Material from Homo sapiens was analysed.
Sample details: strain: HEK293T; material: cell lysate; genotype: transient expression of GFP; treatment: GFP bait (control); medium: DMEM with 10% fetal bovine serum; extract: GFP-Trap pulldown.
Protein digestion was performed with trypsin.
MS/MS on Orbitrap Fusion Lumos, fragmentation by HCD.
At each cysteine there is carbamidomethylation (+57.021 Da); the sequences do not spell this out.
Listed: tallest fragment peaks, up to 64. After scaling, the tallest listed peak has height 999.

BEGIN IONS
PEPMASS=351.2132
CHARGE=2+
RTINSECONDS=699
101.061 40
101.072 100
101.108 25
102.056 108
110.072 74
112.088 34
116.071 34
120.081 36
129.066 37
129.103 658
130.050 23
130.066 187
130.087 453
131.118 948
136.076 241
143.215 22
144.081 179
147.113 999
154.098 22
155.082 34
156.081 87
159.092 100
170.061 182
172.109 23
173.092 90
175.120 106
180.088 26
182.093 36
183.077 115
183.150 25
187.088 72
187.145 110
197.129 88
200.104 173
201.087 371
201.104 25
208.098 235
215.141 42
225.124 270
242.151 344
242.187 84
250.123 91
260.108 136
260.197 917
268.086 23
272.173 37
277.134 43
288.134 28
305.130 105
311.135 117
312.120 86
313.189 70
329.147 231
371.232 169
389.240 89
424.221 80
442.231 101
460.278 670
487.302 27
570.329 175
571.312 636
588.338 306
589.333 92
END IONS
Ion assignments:
- y1, 147.113
- y2, 260.197
- b4, 329.147
- b5, 442.231
- y1-H2O, 129.103
- y1-NH3, 130.087
- y2-H2O, 242.187
- b4-H2O, 311.135
- b5-H2O, 424.221
- a1, 102.056
- int GAA, 200.104
- int GAAL, 313.189
- K immonium, 101.108
Peptide call: EGAALLK (very weak, 20%); else ISPGSIK (very weak, 15%); else LSGPSLK (very weak, 15%); else (fo)-TAIGALK (very weak, 5%)
More than one peptide fits the precursor and some of the fragments.
Measured neutral mass: 700.412 Da